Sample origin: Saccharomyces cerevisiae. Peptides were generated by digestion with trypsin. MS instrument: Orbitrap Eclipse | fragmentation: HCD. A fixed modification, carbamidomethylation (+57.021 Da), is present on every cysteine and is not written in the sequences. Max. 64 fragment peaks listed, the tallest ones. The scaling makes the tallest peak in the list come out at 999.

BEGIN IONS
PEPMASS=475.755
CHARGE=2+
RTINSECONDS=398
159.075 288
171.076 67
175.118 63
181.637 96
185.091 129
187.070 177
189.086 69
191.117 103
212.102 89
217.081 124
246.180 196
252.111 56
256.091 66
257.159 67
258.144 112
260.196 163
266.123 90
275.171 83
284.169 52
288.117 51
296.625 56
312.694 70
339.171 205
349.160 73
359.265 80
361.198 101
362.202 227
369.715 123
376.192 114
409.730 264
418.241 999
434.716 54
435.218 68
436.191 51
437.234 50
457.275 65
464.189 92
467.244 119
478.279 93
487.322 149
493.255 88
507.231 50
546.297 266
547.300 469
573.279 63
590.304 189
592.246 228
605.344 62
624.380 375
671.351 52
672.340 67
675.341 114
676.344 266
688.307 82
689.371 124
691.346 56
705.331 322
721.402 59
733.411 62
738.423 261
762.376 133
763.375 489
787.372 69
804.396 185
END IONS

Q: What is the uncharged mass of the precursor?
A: Mass (neutral) 949.495 Da, computed as (m/z − 1.00728) × 2.

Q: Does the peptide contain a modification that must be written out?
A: None.

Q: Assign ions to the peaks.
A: y2 = 246.180, y3 = 359.265, y4 = 487.322, y5 = 624.380, y5²⁺ = 312.694, y6 = 738.423, y6²⁺ = 369.715, y7²⁺ = 418.241, b4 = 464.189, b5 = 592.246, b5²⁺ = 296.625, b6 = 705.331, b7 = 804.396, y6-NH3 = 721.402, y6-NH3²⁺ = 361.198, y7-NH3²⁺ = 409.730, b6-NH3 = 688.307, b7-NH3 = 787.372, a2 = 185.091, a4 = 436.191, parent-NH3²⁺ = 467.244, PN internal = 212.102, NH internal = 252.111, HQ internal = 266.123, PNH internal = 349.160, HQLV internal = 478.279, PNHQL internal = 590.304, PNHQLV internal = 689.371

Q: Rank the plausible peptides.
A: DPNHQLVK (confidence 0.99)

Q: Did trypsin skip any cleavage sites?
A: Zero missed sites.

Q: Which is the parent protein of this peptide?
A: Nucleoporin NUP116/NSP116 (NUP116, Q02630), residues 1071 to 1078.

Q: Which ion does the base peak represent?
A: m/z 418.241 is assigned as y7²⁺, that is, the last 7 residues (PNHQLVK), charge 2+.

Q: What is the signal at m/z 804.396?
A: Assignment for m/z 804.396: b7, i.e. the first 7 residues (DPNHQLV), charge 1+.